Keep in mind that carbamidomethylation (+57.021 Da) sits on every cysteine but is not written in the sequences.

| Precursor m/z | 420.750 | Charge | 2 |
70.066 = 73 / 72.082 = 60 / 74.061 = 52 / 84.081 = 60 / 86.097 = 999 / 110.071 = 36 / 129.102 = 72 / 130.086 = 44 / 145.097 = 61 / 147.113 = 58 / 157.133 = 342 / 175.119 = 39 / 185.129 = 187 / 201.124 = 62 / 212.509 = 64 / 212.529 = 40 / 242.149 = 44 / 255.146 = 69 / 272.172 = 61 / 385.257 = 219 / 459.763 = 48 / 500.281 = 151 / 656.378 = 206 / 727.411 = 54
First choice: LAGVDIPR
Conf.: confident
Mods: none; Bond coverage: 7 of 7; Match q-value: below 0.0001; Order taken from the database: none
Explained peaks: 86.097 (immonium L/I) | 157.133 (a2) | 385.257 (y3) | 656.378 (y6) | 185.129 (b2) | 500.281 (y4) | 70.066 (immonium P) | 255.146 (y2-NH3) | 272.172 (y2) | 72.082 (immonium V) | 727.411 (y7) | 242.149 (b3) | 175.119 (y1)

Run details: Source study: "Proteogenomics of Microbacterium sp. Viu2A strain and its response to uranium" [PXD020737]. The sample was sourced from Microbacterium sp. The protease here was trypsin. The instrument was Q Exactive HF.